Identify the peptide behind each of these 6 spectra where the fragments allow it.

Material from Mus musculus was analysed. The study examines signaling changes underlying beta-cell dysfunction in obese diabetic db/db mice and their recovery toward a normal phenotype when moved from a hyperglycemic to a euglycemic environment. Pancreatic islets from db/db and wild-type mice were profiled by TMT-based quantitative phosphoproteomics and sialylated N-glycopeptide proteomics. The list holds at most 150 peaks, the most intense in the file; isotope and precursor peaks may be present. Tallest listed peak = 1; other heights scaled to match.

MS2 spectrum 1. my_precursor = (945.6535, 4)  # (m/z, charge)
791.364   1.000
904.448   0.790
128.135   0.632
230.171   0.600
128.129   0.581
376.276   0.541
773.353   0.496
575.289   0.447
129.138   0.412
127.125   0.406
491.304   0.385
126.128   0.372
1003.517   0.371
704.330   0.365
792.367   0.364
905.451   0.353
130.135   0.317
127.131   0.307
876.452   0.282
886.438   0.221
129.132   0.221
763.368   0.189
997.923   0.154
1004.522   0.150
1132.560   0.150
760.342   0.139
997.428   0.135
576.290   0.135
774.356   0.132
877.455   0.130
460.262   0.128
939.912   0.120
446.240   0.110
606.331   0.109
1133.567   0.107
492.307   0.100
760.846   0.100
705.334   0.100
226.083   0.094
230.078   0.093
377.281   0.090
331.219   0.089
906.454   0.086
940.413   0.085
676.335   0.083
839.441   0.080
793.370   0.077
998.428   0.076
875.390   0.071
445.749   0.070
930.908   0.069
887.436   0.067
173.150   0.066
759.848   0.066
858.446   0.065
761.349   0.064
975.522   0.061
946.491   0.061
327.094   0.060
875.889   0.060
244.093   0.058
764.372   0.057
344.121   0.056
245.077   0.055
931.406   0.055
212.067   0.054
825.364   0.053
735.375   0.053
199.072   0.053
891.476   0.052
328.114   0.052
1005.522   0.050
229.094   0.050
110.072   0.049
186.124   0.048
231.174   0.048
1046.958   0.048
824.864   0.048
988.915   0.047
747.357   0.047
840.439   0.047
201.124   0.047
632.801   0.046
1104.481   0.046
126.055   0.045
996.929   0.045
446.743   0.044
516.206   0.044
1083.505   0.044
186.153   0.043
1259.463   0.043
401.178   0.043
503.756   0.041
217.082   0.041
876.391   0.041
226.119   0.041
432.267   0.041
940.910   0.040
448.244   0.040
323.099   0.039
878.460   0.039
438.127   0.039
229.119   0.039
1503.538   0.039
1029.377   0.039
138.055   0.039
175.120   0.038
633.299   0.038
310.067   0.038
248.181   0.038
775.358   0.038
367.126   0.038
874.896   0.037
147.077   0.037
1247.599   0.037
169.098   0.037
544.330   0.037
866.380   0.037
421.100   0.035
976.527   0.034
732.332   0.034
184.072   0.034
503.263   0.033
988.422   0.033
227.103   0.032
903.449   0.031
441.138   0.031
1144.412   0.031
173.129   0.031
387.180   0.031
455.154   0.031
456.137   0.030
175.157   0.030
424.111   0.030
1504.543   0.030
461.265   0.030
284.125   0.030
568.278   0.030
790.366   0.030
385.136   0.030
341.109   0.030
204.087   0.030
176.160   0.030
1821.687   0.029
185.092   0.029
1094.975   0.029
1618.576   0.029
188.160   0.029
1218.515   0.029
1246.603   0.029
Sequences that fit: none found

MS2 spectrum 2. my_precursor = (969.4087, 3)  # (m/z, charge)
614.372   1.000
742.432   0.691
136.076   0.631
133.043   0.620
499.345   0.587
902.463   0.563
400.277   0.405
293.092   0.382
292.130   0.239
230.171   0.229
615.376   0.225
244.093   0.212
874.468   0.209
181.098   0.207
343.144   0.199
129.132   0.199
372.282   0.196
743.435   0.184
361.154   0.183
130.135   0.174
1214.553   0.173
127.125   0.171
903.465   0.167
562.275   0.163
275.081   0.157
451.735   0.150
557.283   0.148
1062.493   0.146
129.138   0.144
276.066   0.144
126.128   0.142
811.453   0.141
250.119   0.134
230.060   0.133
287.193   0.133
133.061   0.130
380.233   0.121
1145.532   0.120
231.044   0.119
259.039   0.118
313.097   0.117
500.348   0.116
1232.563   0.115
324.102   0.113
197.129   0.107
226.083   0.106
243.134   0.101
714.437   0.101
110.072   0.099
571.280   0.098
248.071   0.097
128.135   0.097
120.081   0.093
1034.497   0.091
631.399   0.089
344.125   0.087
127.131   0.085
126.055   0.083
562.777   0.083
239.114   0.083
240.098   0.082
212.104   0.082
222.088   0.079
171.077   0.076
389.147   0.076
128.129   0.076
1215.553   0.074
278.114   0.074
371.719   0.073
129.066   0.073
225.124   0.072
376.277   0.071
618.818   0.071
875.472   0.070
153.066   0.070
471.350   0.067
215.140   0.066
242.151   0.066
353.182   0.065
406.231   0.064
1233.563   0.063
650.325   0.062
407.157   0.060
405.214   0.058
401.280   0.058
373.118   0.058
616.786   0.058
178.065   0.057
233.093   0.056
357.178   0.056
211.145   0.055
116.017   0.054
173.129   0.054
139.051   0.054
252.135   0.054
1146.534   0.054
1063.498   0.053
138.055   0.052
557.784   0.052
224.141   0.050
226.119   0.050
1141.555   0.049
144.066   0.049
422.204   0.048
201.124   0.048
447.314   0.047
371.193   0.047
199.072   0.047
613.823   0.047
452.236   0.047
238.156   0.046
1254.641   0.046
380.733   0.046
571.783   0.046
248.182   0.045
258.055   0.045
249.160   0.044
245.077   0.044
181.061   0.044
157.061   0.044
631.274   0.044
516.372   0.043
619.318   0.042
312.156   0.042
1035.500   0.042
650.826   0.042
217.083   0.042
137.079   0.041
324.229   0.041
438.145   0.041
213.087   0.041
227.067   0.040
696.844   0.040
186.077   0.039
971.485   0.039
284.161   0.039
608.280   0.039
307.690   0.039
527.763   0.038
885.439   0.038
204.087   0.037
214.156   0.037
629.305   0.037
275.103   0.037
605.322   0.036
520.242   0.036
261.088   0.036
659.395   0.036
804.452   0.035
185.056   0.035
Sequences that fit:
#1 (+229.16)-GIVDQC(+57.02)C(+57.02)TS(+79.97)IC(+57.02)SLYQLENYC(+57.02)N (prob. 55%)
#2 (+229.16)-GIVDQC(+57.02)C(+57.02)T(+79.97)SIC(+57.02)SLYQLENYC(+57.02)N (prob. 25%)
#3 (+229.16)-GIVDQC(+57.02)C(+57.02)TSIC(+57.02)S(+79.97)LYQLENYC(+57.02)N (prob. 15%)
Fragment assignments, assuming the first: reporter = 126.128, reporter = 127.125, reporter = 127.131, reporter = 128.129, reporter = 128.135, reporter = 129.132, reporter = 129.138, reporter = 130.135, immonium C(cam) = 133.043, y1 = 133.061, immonium Y = 136.076, immonium Y M+1 = 137.079, SL-CO internal = 173.129, SL internal = 201.124, QL-CO internal = 214.156, LE-CO internal = 215.140, LE-H2O internal = 225.124, C(+57.02)S-H2O internal = 230.060, whole tag = 230.171, QL internal = 242.151, LE internal = 243.134, DQ internal = 244.093, C(+57.02)S internal = 248.071, NY-CO internal = 250.119, y2-H2O = 275.081, y2-NH3 = 276.066, NY internal = 278.114, b1 = 287.193, YQ internal = 292.130, y2 = 293.092, YC(+57.02) internal = 324.102, IC(+57.02)S-H2O internal = 343.144, QLE-H2O internal = 353.182, LEN internal = 357.178, IC(+57.02)S internal = 361.154, QLE internal = 371.193, a2 = 372.282, ENY-H2O internal = 389.147, b2 = 400.277, b2 M+1 = 401.280, LYQ internal = 405.214, ENY internal = 407.157, y3-H2O = 438.145, a3 = 471.350, b3 = 499.345, b3 M+1 = 500.348, LENY internal = 520.242, b4 = 614.372, b4 M+1 = 615.376, a5 = 714.437, b5 = 742.432, b5 M+1 = 743.435, a6 = 874.468, a6 M+1 = 875.472, b6-NH3 = 885.439, b6 = 902.463, b6 M+1 = 903.465, a7 = 1034.497, a7 M+1 = 1035.500, b7 = 1062.493, b7 M+1 = 1063.498, b8-H2O = 1145.532, b8-H2O M+1 = 1146.534, b9-H3PO4 = 1232.563, b9-H3PO4 M+1 = 1233.563

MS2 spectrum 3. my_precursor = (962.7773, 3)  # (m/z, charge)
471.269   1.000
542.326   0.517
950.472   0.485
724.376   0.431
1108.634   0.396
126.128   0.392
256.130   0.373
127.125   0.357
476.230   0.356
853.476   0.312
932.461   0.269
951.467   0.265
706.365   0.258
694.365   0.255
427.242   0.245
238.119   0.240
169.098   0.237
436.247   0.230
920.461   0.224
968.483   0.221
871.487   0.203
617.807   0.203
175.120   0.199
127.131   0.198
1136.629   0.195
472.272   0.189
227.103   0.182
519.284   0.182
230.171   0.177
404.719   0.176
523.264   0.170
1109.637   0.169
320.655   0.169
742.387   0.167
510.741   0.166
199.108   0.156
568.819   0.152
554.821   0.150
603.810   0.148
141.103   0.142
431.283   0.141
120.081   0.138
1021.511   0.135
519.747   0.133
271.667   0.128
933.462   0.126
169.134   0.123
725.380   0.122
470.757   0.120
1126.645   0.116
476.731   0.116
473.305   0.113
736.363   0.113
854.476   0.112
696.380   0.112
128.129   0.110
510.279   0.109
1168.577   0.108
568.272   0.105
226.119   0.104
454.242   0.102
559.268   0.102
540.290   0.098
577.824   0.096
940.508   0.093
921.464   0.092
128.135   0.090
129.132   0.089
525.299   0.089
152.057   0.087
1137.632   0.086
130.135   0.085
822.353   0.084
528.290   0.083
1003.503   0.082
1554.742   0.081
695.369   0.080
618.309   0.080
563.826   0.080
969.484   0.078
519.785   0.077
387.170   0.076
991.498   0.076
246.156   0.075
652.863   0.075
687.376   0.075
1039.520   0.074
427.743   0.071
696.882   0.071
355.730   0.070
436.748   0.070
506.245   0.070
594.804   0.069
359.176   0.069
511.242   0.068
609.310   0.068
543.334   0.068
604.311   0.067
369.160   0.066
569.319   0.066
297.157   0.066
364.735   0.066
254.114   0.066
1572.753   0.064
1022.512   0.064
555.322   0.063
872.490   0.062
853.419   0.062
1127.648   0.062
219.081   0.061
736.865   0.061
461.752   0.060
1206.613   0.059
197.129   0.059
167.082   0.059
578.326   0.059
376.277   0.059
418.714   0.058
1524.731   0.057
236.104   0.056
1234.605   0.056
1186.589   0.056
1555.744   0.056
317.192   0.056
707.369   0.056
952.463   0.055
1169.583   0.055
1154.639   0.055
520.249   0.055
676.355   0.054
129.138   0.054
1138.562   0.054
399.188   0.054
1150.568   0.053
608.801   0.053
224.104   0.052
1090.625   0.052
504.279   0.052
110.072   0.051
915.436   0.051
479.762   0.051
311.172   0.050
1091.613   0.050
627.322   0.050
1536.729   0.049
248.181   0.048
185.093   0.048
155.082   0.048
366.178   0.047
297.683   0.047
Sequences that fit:
#1 (+229.16)-SRS(+79.97)PVDSPVPASMFAPEPSS(+79.97)PGAAR (prob. 90%)
Fragment assignments: immonium F = 120.081, reporter = 126.128, reporter = 127.125, reporter = 127.131, reporter = 128.129, reporter = 128.135, reporter = 129.132, reporter = 129.138, reporter = 130.135, PA-CO internal = 141.103, PG internal = 155.082, SP-H2O internal = 167.082, PA internal = 169.098, PV-CO internal = 169.134, y1 = 175.120, SP internal = 185.093, PV internal = 197.129, PE-CO internal = 199.108, SM internal = 219.081, PGA internal = 226.119, PE internal = 227.103, whole tag = 230.171, PAS-H2O internal = 238.119, y2 = 246.156, PAS internal = 256.130, b3-H3PO4++ = 271.667, PGAA internal = 297.157, b3++ = 320.655, PASM internal = 387.170, PVDS internal = 399.188, b5++ = 418.714, b6-H3PO4++ = 427.242, b6-H3PO4++ M+1 = 427.743, y5-NH3 = 454.242, b7-H3PO4++ = 470.757, y5 = 471.269, y5 M+1 = 472.272, b2 = 473.305, b6++ = 476.230, b6++ M+1 = 476.731, b7-H2O++ = 510.741, b7-H2O++ M+1 = 511.242, b8-H3PO4++ = 519.284, b7++ = 519.747, b8-H3PO4++ M+1 = 519.785, b7++ M+1 = 520.249, y6-H3PO4 = 540.290, b3-H3PO4 = 542.326, b3-H3PO4 M+1 = 543.334, b8-H2O++ = 559.268, b8++ = 568.272, b9-H3PO4++ = 568.819, b9-H3PO4++ M+1 = 569.319, b9-H2O++ = 608.801, b9-H2O++ M+1 = 609.310, b9++ = 617.807, b9++ M+1 = 618.309, y7-H3PO4 = 627.322, b11-H3PO4++ = 652.863, b12-H3PO4++ = 696.380, b12-H3PO4++ M+1 = 696.882, y8-H3PO4 = 724.376, y8-H3PO4 M+1 = 725.380, b12-H2O++ = 736.363, b12-H2O++ M+1 = 736.865, y8 = 822.353, y9-H3PO4 = 853.419, b6-H3PO4 = 853.476, b6-H3PO4 M+1 = 854.476, b7-H3PO4 = 940.508, y10-H3PO4 = 950.472, y10-H3PO4 M+1 = 951.467, y10-H3PO4 M+2 = 952.463, y11-H3PO4 = 1021.511, y11-H3PO4 M+1 = 1022.512, b9-H3PO4 = 1136.629, b9-H3PO4 M+1 = 1137.632, y12-H3PO4 = 1168.577, y12-H3PO4 M+1 = 1169.583, a9 = 1206.613, b9 = 1234.605, y16-H3PO4 = 1554.742, y16-H3PO4 M+1 = 1555.744

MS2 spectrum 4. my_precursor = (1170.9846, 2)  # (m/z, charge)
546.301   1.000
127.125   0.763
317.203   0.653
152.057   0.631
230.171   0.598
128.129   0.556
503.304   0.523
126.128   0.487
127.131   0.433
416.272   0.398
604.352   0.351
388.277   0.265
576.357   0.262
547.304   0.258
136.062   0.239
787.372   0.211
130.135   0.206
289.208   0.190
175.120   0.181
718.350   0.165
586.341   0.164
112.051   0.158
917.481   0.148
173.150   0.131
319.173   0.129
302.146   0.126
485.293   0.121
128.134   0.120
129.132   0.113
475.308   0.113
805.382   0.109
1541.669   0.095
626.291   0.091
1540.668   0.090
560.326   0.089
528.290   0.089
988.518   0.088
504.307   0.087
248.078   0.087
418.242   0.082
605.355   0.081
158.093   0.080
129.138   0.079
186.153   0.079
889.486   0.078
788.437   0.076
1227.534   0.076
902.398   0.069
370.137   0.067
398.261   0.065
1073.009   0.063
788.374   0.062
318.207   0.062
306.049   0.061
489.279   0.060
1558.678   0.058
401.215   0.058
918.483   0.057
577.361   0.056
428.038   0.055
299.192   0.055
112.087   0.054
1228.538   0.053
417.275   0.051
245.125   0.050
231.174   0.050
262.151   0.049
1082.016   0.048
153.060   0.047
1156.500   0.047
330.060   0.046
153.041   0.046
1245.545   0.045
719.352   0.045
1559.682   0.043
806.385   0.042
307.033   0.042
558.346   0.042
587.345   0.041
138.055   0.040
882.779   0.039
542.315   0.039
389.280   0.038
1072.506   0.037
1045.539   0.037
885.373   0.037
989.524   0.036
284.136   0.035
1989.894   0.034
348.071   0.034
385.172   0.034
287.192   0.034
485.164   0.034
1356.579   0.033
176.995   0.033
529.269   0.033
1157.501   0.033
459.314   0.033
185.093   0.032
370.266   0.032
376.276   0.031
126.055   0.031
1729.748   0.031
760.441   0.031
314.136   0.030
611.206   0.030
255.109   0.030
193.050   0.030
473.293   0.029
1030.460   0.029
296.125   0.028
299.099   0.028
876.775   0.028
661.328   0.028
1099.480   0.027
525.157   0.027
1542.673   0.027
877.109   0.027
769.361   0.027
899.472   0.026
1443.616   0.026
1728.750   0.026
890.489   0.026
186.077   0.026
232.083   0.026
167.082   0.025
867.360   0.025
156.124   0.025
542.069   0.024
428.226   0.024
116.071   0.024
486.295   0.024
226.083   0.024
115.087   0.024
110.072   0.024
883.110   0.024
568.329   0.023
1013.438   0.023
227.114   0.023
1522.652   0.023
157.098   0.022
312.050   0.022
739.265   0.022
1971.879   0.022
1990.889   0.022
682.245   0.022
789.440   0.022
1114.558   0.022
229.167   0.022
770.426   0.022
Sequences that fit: no reliable match

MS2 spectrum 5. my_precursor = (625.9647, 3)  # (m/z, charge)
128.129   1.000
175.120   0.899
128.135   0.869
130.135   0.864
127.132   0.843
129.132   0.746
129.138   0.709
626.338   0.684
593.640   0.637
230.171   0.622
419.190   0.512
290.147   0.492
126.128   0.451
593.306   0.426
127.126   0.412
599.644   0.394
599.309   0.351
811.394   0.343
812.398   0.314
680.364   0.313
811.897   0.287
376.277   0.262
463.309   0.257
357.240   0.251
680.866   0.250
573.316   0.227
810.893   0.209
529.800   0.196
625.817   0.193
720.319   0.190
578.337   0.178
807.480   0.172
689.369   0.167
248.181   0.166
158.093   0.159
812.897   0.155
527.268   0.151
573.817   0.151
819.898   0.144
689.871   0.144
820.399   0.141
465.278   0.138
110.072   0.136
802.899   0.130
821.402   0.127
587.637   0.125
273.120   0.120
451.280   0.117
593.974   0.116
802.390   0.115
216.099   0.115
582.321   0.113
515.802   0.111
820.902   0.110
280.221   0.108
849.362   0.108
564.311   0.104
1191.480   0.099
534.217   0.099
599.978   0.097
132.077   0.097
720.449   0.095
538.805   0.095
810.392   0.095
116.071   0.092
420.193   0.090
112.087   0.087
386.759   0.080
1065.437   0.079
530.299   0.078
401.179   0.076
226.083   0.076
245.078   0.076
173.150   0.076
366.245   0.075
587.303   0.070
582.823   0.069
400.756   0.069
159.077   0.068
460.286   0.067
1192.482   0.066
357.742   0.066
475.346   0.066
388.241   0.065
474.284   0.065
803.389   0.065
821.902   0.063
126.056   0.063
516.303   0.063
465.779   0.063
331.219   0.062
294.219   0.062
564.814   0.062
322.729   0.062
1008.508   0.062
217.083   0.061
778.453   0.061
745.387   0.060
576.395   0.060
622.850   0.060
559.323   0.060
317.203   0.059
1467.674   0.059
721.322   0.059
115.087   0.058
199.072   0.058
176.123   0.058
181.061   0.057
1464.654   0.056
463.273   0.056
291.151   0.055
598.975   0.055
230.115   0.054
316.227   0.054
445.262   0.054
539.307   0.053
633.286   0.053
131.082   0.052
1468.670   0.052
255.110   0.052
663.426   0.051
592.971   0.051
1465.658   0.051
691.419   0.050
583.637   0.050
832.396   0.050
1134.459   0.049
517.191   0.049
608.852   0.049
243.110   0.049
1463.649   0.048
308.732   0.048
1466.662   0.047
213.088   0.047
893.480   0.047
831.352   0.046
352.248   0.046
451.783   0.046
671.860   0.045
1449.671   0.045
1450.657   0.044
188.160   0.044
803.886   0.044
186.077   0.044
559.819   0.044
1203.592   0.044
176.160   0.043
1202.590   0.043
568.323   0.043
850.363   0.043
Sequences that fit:
#1 (+229.16)-K(+229.16)GS(+79.97)SEESVDEDR (prob. 90%)
#2 (+229.16)-K(+229.16)GSS(+79.97)EESVDEDR (prob. 10%)
Fragment assignments, assuming the first: immonium R-NH3 = 112.087, reporter = 126.128, reporter = 127.126, reporter = 127.132, reporter = 128.129, reporter = 128.135, reporter = 129.132, reporter = 129.138, reporter = 130.135, y1-NH3 = 158.093, y1 = 175.120, y1 M+1 = 176.123, whole tag = 230.171, y2-NH3 = 273.120, y2 = 290.147, y2 M+1 = 291.151, b1++ = 294.219, b2++ = 322.729, b3-H3PO4++ = 357.240, b3-H3PO4++ M+1 = 357.742, b4-H3PO4++ = 400.756, y3-H2O = 401.179, y3 = 419.190, y3 M+1 = 420.193, b5-H3PO4++ = 465.278, b5-H3PO4++ M+1 = 465.779, y4-NH3 = 517.191, b6-H3PO4++ = 529.800, b6-H3PO4++ M+1 = 530.299, y4 = 534.217, b7-H3PO4++ = 573.316, b7-H3PO4++ M+1 = 573.817, prec-H3PO4+++ = 593.306, prec-H3PO4+++ M+1 = 593.640, prec-H3PO4+++ M+2 = 593.974, b8-H3PO4++ = 622.850, y5 = 633.286, b9-H3PO4++ = 680.364, b9-H3PO4++ M+1 = 680.866, y6 = 720.319, y6 M+1 = 721.322, y7-H2O = 831.352, y7 = 849.362, y7 M+1 = 850.363, y9 = 1065.437, y10-H3PO4 = 1134.459, y11-H3PO4 = 1191.480, y11-H3PO4 M+1 = 1192.482

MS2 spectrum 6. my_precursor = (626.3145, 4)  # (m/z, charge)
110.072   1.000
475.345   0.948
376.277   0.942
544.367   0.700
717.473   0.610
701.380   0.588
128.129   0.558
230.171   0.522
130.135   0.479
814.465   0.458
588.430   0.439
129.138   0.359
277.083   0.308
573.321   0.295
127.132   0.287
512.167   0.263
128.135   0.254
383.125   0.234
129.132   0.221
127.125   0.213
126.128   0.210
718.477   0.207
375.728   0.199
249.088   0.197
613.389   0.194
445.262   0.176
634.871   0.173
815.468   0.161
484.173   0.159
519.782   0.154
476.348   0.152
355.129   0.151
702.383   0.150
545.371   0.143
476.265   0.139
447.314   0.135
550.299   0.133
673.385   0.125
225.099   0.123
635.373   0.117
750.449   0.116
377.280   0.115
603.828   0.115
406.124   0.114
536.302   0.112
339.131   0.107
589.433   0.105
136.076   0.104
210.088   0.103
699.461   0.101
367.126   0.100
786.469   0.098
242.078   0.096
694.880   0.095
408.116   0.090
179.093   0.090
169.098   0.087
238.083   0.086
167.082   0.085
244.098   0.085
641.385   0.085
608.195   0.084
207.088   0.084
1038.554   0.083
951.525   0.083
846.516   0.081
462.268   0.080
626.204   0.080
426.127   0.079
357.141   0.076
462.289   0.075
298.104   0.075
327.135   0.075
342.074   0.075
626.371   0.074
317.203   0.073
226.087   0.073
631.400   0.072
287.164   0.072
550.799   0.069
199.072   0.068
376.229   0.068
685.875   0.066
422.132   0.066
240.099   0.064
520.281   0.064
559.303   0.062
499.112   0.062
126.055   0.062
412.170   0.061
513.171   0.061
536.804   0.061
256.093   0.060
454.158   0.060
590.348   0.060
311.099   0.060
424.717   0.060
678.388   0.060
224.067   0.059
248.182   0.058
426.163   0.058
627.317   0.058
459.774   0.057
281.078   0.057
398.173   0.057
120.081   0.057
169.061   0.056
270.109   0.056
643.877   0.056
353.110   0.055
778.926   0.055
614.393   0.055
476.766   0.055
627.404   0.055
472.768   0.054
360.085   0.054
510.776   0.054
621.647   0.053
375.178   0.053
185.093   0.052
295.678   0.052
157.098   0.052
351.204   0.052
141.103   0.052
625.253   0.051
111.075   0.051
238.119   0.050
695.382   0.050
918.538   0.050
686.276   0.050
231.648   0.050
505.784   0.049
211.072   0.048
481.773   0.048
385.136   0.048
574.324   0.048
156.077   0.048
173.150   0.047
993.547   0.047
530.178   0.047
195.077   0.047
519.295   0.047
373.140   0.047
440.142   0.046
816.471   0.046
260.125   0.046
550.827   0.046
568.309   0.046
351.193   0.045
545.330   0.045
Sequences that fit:
#1 (+229.16)-SQQQLHSPALS(+79.97)PAHS(+79.97)PAK(+229.16) (prob. 90%)
#2 (+229.16)-SQQQLHS(+79.97)PALSPAHS(+79.97)PAK(+229.16) (prob. 5%)
Fragment assignments, assuming the first: immonium H = 110.072, immonium H M+1 = 111.075, reporter = 126.128, reporter = 127.125, reporter = 127.132, reporter = 128.129, reporter = 128.135, reporter = 129.132, reporter = 129.138, reporter = 130.135, PA-CO internal = 141.103, SP-CO internal = 157.098, SP-H2O internal = 167.082, PA internal = 169.098, SP internal = 185.093, HS-H2O internal = 207.088, HS internal = 225.099, whole tag = 230.171, b1 = 317.203, y5-H3PO4++ = 375.728, y5-H3PO4++ M+1 = 376.229, y1 = 376.277, y1 M+1 = 377.280, y5++ = 424.717, b2 = 445.262, y2 = 447.314, y7-H3PO4++ = 459.774, b6++ = 476.265, b6++ M+1 = 476.766, b7-H2O++ = 510.776, b7++ = 519.782, b7++ M+1 = 520.281, y3 = 544.367, a3 = 545.330, y3 M+1 = 545.371, b8-H2O++ = 559.303, b8++ = 568.309, b3 = 573.321, b3 M+1 = 574.324, b9++ = 603.828, y4-H3PO4 = 613.389, y4-H3PO4 M+1 = 614.393, a4 = 673.385, b11-H3PO4++ = 694.880, b11-H3PO4++ M+1 = 695.382, b4 = 701.380, b4 M+1 = 702.383, y5-H3PO4 = 750.449, b13-H3PO4++ = 778.926, a5 = 786.469, b5 = 814.465, b5 M+1 = 815.468, b5 M+2 = 816.471, y7-H3PO4 = 918.538, b6 = 951.525, b7 = 1038.554